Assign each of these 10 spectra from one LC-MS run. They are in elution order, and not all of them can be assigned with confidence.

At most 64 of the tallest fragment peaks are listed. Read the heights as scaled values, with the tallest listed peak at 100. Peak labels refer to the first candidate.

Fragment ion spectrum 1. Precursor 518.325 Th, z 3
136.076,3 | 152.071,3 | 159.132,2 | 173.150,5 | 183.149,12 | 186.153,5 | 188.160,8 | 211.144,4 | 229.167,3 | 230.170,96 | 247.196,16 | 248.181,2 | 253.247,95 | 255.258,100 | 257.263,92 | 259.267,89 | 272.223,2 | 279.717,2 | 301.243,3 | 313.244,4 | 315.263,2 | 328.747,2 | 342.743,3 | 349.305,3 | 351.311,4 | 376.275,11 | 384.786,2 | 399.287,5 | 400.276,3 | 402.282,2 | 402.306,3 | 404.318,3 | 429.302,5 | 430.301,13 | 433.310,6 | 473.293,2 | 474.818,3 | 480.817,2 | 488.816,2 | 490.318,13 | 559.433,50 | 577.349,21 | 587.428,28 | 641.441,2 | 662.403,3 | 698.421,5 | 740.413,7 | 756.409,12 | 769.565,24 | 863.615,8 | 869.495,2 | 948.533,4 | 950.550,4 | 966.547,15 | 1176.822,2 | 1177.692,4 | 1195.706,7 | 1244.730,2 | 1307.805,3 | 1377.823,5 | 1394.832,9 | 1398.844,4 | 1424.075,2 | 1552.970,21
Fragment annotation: no assignments
First choice: no reliable match

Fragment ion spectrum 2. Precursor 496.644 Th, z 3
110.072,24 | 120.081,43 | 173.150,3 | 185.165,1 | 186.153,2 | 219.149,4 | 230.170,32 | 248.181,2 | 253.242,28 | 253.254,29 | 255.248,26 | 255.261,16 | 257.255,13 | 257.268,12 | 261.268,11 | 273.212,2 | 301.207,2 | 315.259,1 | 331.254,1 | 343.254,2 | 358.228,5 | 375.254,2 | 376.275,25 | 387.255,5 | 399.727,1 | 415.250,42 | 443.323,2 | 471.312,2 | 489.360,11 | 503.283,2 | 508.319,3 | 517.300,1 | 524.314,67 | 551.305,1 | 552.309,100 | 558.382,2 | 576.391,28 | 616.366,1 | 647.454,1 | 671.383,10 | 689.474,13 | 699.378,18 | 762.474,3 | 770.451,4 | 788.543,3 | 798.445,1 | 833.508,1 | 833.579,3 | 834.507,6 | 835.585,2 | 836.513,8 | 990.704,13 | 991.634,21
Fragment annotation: {"y1 +K[TMT6plex]": 376.275, "y2 +I": 489.360, "y3 +S": 576.391, "y4 +I": 689.474, "y5 +V": 788.543, "b1 +[TMT6plex]-A": 301.207, "b2 +G": 358.228, "b3 +G": 415.250, "b4 +H": 552.309, "b5 +F": 699.378, "b6 +V": 798.445, "b6²⁺": 399.727, "y3-H2O": 558.382, "a1": 273.212, "a3": 387.255, "a4": 524.314, "a5": 671.383, "a6": 770.451, "imm. H": 110.072, "imm. F": 120.081, "whole tag": 230.170}
First choice: [TMT6plex]-AGGHFVISIK[TMT6plex] as its M+1 isotope (high)

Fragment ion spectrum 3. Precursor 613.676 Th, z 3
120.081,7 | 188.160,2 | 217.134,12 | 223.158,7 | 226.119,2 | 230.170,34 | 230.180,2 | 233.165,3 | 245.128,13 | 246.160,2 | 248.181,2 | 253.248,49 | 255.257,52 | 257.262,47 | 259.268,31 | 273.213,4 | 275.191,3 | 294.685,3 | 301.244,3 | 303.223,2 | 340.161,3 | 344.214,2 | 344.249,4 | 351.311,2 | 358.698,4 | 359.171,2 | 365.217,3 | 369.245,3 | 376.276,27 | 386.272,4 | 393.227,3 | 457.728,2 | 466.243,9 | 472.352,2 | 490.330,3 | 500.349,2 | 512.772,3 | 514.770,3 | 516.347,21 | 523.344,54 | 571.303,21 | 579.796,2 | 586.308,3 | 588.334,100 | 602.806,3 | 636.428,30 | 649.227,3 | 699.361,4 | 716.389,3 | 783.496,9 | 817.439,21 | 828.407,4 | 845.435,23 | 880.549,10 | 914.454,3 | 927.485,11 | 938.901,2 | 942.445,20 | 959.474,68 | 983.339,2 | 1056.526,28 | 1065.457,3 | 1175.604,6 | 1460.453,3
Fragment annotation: {"y1 +K[TMT6plex]": 376.276, "y2 +F": 523.344, "y3 +I": 636.428, "y4 +F": 783.496, "y5 +P": 880.549, "b1 +[TMT6plex]-R": 386.272, "b3 +SD": 588.334, "b4 +Q": 716.389, "b4²⁺": 358.698, "b5 +E": 845.435, "b6 +N": 959.474, "b7 +P": 1056.526, "b3-NH3": 571.303, "b4-NH3": 699.361, "b5-NH3": 828.407, "b6-NH3": 942.445, "a5": 817.439, "int PF-CO": 217.134, "int PF": 245.128, "int NPF": 359.171, "imm. F": 120.081, "whole tag": 230.170}
First choice: [TMT6plex]-RSDQENPFIFK[TMT6plex] (high)

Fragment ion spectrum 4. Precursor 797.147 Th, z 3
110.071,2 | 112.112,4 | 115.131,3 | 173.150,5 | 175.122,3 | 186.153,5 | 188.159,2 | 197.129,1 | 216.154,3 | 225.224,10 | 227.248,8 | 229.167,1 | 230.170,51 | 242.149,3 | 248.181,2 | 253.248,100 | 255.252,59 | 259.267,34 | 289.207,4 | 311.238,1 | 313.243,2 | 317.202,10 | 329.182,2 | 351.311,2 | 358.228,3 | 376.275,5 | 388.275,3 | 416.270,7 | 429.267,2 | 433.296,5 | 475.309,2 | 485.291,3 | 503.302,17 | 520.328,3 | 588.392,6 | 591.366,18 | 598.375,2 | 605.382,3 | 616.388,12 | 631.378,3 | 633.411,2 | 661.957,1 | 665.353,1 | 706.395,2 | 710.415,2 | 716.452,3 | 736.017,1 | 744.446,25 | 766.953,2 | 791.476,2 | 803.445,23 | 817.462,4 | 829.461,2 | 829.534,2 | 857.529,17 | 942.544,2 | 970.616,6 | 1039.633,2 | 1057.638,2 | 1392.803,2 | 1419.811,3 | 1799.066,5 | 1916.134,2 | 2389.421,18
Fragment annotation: {"y1 +K[TMT6plex]": 376.275, "y2 +G": 433.296, "y3 +S": 520.328, "y4 +A": 591.366, "y5 +D": 706.395, "y6 +P": 803.445, "y8²⁺ +TK[TMT6plex]": 631.378, "y10 +SA": 1419.811, "y10²⁺": 710.415, "y11²⁺ +I": 766.953, "b1 +[TMT6plex]-S": 317.202, "b2 +V": 416.270, "b3 +S": 503.302, "b4 +L": 616.388, "b5 +Q": 744.446, "b6 +L": 857.529, "b7 +I": 970.616, "b8 +S": 1057.638, "b13": 1799.066, "b3-H2O": 485.291, "b4-H2O": 598.375, "b8-H2O": 1039.633, "a1": 289.207, "a2": 388.275, "a3": 475.309, "a4": 588.392, "a5": 716.452, "a6": 829.534, "p-NH3³⁺": 791.476, "p": 2389.421, "int SLQ": 329.182, "whole tag": 230.170}
First choice: [TMT6plex]-SVSLQLISATK[TMT6plex]PDASGK[TMT6plex] (medium)

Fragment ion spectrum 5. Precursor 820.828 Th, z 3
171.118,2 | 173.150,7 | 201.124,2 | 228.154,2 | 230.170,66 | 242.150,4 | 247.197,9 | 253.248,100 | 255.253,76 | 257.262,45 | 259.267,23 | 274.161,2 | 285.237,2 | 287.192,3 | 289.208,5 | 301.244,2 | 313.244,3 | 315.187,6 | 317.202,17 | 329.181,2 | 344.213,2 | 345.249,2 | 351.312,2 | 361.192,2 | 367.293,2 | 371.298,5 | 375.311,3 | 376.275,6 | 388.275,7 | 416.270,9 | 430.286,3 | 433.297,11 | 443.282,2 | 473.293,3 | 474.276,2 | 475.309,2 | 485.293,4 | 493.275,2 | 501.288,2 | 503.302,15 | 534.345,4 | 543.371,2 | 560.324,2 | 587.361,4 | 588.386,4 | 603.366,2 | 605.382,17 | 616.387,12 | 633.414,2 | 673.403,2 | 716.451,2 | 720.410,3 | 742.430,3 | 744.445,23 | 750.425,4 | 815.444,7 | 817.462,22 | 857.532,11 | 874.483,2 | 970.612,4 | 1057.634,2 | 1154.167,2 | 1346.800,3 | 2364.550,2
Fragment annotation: {"y2 +K[TMT6plex]G": 433.297, "y7": 874.483, "b1 +[TMT6plex]-S": 317.202, "b2 +V": 416.270, "b3 +S": 503.302, "b4 +L": 616.387, "b5 +Q": 744.445, "b6 +L": 857.532, "b7 +I": 970.612, "y3-NH3": 473.293, "b3-H2O": 485.293, "a1": 289.208, "a2": 388.275, "a3": 475.309, "a5": 716.451, "int SLQ": 329.181, "whole tag": 230.170}
First choice: [TMT6plex]-SVSLQLISATK[TMT6plex]PDATGK[TMT6plex]G (high)

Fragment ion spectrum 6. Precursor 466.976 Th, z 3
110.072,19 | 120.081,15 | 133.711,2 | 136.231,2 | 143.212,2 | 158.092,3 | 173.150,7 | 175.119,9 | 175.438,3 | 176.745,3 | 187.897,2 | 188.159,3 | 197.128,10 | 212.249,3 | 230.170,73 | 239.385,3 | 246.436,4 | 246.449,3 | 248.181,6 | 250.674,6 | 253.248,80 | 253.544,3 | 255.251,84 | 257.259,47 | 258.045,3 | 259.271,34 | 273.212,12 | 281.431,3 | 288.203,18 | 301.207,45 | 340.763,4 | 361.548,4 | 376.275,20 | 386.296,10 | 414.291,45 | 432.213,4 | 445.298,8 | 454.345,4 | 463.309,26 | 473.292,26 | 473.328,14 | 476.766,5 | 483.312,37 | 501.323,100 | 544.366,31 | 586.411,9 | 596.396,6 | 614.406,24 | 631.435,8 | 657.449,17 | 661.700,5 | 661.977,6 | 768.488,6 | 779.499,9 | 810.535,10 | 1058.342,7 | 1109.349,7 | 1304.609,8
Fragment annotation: {"y1 +K[TMT6plex]": 376.275, "y2 +S[Dehydrated]": 445.298, "y3 +V": 544.366, "y4 +L": 657.449, "b1 +[TMT6plex]-A": 301.207, "b2 +L": 414.291, "b3 +S": 501.323, "b4 +L": 614.406, "y5-NH3": 768.488, "b3-H2O": 483.312, "b4-H2O": 596.396, "a1": 273.212, "a2": 386.296, "a3": 473.328, "a4": 586.411, "whole tag": 230.170}
First choice: [TMT6plex]-ALSLQLVS[Dehydrated]K[TMT6plex] (low)

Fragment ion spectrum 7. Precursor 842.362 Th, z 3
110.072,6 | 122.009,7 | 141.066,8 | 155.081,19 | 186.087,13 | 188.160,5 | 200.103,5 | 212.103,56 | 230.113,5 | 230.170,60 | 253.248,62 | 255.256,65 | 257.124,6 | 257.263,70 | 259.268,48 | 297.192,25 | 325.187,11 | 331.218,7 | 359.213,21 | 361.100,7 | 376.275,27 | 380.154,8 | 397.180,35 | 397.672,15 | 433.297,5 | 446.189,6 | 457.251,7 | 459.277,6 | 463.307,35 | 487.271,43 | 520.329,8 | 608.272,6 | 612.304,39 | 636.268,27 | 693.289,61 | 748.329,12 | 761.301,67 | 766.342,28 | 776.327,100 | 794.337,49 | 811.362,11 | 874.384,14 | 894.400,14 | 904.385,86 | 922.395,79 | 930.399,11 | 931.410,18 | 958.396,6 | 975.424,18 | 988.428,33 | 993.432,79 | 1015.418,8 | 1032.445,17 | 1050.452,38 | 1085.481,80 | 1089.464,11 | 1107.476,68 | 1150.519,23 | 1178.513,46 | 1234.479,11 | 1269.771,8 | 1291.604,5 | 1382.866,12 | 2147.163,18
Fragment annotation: {"y1 +K[+229.1629]": 376.275, "y2 +S": 463.307, "y3 +C[+45.9877]": 612.304, "y4 +C[+45.9877]": 761.301, "y5 +L": 874.384, "y6 +G": 931.410, "y7 +G": 988.428, "y8 +P": 1085.481, "y9 +C[+45.9877]": 1234.479, "b1 +[+229.1629]-E": 359.213, "b2 +Q": 487.271, "b3 +C[+45.9877]": 636.268, "b4 +G": 693.289, "b5 +T": 794.337, "b6 +Q": 922.395, "b7 +A": 993.432, "b8 +G": 1050.452, "b9 +G": 1107.476, "b10 +A": 1178.513, "b11 +L": 1291.604, "b5-H2O": 776.327, "b6-H2O": 904.385, "b7-H2O": 975.424, "b8-H2O": 1032.445, "b9-H2O": 1089.464, "a1": 331.218, "a2": 459.277, "a3": 608.272, "a5": 766.342, "a6": 894.400, "a10": 1150.519, "int PG": 155.081, "int AGG": 186.087, "int QA": 200.103, "int PGG": 212.103, "int TQ": 230.113, "int QAG": 257.124, "int PGGL": 325.187, "int C[+45.9877]PGG": 361.100, "whole tag": 230.170}
First choice: [+229.1629]-EQC[+45.9877]GTQAGGALC[+45.9877]PGGLC[+45.9877]C[+45.9877]SK[+229.1629] (fairly high)

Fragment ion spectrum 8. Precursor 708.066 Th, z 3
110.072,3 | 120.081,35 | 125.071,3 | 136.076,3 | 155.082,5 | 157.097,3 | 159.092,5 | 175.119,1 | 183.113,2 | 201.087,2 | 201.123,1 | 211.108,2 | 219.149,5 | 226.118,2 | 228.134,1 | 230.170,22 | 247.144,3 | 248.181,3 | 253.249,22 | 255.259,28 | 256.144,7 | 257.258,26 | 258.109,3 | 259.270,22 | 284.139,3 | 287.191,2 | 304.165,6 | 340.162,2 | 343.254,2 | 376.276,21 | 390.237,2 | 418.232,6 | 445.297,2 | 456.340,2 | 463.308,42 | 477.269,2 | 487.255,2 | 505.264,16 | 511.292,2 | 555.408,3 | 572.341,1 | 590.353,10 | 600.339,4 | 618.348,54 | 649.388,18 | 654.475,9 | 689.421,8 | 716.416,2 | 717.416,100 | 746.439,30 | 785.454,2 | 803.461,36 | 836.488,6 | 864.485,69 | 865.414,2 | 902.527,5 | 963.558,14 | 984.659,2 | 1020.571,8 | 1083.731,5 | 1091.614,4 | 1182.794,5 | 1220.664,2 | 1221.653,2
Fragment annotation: {"y1 +K[TMT6plex]": 376.276, "y2 +S": 463.308, "y3 +W": 649.388, "y4 +P": 746.439, "y5 +G": 803.461, "y6 +V": 902.527, "b1 +[TMT6plex]-G": 287.191, "b2 +M": 418.232, "b3 +S": 505.264, "b4 +L": 618.348, "b5 +V": 717.416, "b6 +F": 864.485, "b7 +V": 963.558, "b8 +G": 1020.571, "b9 +A": 1091.614, "b10 +E": 1220.664, "y2-H2O": 445.297, "y5-H2O": 785.454, "b3-H2O": 487.255, "b4-H2O": 600.339, "a2": 390.237, "a3": 477.269, "a4": 590.353, "a5": 689.421, "a6": 836.488, "int GP": 155.082, "int VG": 157.097, "int SL-H2O": 183.113, "int AE": 201.087, "int SL": 201.123, "int VF-CO": 219.149, "int VGA": 228.134, "int VF": 247.144, "int PW-CO": 256.144, "int GAE": 258.109, "int PW": 284.139, "int FVG": 304.165, "imm. F": 120.081, "imm. W": 159.092, "whole tag": 230.170}
First choice: [TMT6plex]-GMSLVFVGAEVGPWSK[TMT6plex] (high)

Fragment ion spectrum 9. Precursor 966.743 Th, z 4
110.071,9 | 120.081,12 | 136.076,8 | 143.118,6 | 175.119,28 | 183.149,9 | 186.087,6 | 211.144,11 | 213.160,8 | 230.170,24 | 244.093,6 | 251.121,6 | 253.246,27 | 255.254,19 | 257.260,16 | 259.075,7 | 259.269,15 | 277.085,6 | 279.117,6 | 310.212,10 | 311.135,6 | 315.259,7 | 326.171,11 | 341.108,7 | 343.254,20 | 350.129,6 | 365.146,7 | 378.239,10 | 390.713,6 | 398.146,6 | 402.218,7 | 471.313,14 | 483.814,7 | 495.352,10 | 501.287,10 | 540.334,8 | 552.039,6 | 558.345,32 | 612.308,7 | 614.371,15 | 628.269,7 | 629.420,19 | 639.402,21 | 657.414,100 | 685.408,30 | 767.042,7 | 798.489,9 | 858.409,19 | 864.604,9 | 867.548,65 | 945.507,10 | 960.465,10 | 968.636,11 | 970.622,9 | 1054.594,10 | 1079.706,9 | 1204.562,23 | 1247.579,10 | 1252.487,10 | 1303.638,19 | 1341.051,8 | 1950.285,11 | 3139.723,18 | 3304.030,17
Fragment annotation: {"y1 +R": 175.119, "y7": 858.409, "y11": 1204.562, "y12 +V": 1303.638, "b1 +[TMT6plex]-I": 343.254, "b2 +Q": 471.313, "b3 +S": 558.345, "b4 +V": 657.414, "b6 +PL": 867.548, "b8 +VI": 1079.706, "b3-H2O": 540.334, "b4-H2O": 639.402, "a1": 315.259, "a4": 629.420, "int PL-CO": 183.149, "int GQ": 186.087, "int PL": 211.144, "int LV": 213.160, "int DQ": 244.093, "int M[Oxidation]E-H2O": 259.075, "int M[Oxidation]E": 277.085, "int VPL": 310.212, "int SNY": 365.146, "imm. F": 120.081, "imm. Y": 136.076, "whole tag": 230.170}
First choice: [TMT6plex]-IQSVPLVIGQFM[Oxidation]EMVDQNNGIVGSTTGSNYYVR as its M+2 isotope (low) or [TMT6plex]-IQSVPLVIGQFMEM[Oxidation]VDQNNGIVGSTTGSNYYVR as its M+2 isotope (very low) or [TMT6plex]-IQSVPLVIGQFM[Oxidation]EMVDQNN[Deamidated]GIVGSTTGSNYYVR as its M+1 isotope (very low)

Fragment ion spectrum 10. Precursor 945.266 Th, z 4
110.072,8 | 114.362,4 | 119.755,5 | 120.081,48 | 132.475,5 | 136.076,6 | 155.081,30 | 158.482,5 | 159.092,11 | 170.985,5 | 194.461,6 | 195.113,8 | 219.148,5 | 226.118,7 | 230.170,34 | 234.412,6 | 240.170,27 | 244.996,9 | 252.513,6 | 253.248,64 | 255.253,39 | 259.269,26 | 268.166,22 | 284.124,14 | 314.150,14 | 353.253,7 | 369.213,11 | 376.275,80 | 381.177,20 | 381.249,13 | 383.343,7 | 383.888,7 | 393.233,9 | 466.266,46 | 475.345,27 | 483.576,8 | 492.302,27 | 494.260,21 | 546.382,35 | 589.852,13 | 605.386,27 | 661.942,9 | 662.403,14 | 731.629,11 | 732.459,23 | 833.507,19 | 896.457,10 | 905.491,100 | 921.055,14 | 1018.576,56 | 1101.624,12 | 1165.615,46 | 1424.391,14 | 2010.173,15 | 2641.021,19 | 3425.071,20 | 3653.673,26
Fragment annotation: {"y1 +K[TMT6plex]": 376.275, "y2 +V": 475.345, "y3 +A": 546.382, "y4 +W": 732.459, "y5 +T": 833.507, "b1 +[TMT6plex]-Y": 393.233, "b2 +V": 492.302, "b3 +I": 605.386, "b4 +G": 662.403, "b7 +GAD": 905.491, "b8 +L": 1018.576, "b9 +M[Oxidation]": 1165.615, "int PG": 155.081, "int PP": 195.113, "int PGI": 268.166, "int PEG": 284.124, "int PPEG": 381.177, "int PGIL": 381.249, "int PPEGL": 494.260, "imm. F": 120.081, "imm. Y": 136.076, "imm. W": 159.092, "whole tag": 230.170}
First choice: [TMT6plex]-YVIGGADLM[Oxidation]FPGILVPPEGLPSFAAGETWAVK[TMT6plex] as its M+1 isotope (fairly high) or [TMT6plex]-YVIGGADLMFP[Oxidation]GILVPPEGLPSFAAGETWAVK[TMT6plex] as its M+1 isotope (very low)
The fragments leave the site open.

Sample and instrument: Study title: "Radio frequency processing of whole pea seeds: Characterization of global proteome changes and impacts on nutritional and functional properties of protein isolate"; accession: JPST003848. Species of origin: Lathyrus oleraceus subsp. oleraceus. Recorded for this sample: material: seed protein isolate. Digestion was done with trypsin. The instrument was Q Exactive.